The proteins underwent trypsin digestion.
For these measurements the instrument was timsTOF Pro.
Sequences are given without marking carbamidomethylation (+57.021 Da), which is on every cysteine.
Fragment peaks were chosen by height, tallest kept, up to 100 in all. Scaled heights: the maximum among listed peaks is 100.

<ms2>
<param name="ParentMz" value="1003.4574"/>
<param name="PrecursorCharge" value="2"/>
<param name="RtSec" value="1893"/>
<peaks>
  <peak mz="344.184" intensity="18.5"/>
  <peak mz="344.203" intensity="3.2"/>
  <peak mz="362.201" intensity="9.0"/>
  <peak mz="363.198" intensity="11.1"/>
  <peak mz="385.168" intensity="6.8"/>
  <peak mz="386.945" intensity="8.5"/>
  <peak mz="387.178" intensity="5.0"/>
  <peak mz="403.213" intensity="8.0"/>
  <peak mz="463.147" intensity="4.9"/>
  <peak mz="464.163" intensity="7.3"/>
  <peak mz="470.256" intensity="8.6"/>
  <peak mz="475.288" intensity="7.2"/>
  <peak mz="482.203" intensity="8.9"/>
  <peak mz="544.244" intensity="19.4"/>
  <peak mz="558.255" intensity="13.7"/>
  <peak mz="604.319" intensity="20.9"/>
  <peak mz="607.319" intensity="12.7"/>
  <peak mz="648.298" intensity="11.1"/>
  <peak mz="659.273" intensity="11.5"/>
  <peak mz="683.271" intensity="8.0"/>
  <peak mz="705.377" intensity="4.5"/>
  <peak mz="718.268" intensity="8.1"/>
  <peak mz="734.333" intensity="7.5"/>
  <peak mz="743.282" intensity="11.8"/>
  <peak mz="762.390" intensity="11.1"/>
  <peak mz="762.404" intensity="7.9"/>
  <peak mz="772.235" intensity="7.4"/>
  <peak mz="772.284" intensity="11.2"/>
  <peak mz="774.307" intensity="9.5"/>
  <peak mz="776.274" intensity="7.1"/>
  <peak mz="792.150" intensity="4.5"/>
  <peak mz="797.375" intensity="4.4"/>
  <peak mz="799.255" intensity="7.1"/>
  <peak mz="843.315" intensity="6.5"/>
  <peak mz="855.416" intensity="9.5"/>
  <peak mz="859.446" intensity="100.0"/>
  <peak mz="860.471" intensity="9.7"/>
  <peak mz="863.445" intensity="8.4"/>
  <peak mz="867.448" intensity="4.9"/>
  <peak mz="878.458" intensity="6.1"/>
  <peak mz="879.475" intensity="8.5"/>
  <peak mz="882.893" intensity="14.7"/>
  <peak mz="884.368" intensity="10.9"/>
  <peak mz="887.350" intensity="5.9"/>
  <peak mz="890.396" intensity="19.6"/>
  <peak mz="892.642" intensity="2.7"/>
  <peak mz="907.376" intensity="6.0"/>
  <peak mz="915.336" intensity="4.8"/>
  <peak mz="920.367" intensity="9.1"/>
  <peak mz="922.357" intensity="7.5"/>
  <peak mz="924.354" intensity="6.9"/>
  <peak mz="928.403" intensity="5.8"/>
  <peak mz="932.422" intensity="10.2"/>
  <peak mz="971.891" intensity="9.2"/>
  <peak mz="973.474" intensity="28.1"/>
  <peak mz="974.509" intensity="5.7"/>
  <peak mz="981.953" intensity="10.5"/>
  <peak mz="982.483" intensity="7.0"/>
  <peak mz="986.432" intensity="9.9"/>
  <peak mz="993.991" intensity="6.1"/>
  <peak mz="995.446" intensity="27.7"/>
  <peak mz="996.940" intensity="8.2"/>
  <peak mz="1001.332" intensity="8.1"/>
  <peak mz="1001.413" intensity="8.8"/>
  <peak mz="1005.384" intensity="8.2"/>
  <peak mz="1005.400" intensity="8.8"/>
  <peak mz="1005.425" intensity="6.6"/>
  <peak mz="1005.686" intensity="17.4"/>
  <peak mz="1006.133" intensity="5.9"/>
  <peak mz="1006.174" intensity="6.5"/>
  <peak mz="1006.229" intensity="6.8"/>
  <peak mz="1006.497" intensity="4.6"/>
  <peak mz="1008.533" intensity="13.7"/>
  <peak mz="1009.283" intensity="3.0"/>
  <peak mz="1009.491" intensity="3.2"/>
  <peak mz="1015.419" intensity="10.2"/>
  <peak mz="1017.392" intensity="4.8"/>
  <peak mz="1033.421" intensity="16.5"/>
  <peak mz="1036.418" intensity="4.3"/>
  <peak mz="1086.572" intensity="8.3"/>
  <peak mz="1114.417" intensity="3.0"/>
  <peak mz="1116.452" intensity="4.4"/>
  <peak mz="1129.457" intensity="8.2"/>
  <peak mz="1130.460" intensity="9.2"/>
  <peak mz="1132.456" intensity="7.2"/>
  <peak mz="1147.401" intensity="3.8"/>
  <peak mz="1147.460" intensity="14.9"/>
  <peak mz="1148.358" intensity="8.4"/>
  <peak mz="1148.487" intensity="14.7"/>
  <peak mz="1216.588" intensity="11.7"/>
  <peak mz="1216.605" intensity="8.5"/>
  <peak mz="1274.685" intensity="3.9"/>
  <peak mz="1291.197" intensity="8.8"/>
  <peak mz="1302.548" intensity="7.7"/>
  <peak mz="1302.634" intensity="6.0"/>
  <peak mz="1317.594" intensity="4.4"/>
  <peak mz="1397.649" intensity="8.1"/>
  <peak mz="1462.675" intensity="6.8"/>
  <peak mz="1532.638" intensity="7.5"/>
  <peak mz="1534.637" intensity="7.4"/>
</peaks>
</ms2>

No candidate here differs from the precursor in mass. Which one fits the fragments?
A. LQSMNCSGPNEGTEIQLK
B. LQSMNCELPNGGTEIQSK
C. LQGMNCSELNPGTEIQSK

Candidate C: LQGMNCSELNPGTEIQSK. Matched b and y fragment ions: 1 for A, 6 for B and 12 for C.

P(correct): 99%
Interpreted peaks:
m/z 859.446: y8
m/z 973.474: y9
m/z 604.319: y5
m/z 544.244: b5
m/z 1033.421: b9
m/z 1147.460: b10
m/z 882.893: y16++
m/z 1015.419: b9-H2O
m/z 1130.460: b10-NH3
m/z 920.367: b8
m/z 362.201: y3
m/z 1086.572: y10
m/z 1129.457: b10-H2O
m/z 762.404: y7
m/z 475.288: y4
m/z 385.168: int(PGTE)
m/z 1462.675: y13
m/z 1302.634: y12
m/z 705.377: y6